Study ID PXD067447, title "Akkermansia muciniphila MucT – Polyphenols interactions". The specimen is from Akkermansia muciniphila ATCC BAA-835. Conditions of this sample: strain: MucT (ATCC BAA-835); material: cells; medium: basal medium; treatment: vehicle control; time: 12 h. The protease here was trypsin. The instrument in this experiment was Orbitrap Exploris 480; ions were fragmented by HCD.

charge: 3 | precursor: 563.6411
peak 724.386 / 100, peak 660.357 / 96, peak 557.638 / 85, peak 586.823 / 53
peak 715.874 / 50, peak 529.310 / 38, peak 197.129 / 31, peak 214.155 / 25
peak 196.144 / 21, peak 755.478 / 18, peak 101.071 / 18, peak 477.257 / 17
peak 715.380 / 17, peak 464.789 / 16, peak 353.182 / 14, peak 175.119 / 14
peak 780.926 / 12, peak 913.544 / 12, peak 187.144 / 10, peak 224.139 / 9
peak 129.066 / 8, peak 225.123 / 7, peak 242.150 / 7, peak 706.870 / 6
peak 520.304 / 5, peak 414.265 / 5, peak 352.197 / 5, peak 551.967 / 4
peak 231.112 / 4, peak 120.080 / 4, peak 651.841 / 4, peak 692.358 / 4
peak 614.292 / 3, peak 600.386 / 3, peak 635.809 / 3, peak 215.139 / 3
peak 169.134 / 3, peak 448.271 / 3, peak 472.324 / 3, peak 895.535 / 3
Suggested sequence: QIQFDETARQALLR, 99%
PTMs: none; Chemical formula: C73H121N23O23; Mass error: +0.5 ppm; Explained intensity: 81%; Cleavages seen: 10 of 13; Neutral mass: 1687.901 Da
Fragment assignments:
m/z 175.12: y(1) +R
m/z 472.32: y(4) +ALL
m/z 600.39: y(5) +Q
m/z 414.27: y(7)++ +AR
m/z 464.79: y(8)++ +T
m/z 529.31: y(9)++ +E
m/z 586.82: y(10)++ +D
m/z 660.36: y(11)++ +F
m/z 724.39: y(12)++ +Q
m/z 780.93: y(13)++ +I
m/z 242.15: b(2) +QI
m/z 520.30: y(9)-H2O++
m/z 651.84: y(11)-NH3++
m/z 715.38: y(12)-H2O++
m/z 715.87: y(12)-NH3++
m/z 224.14: b(2)-H2O
m/z 225.12: b(2)-NH3
m/z 352.20: b(3)-H2O
m/z 353.18: b(3)-NH3
m/z 614.29: b(5)-H2O
m/z 635.81: b(11)-H2O++
m/z 692.36: b(12)-H2O++
m/z 101.07: a(1)
m/z 214.16: a(2)
m/z 557.64: precursor-H2O+++
m/z 120.08: Imm-F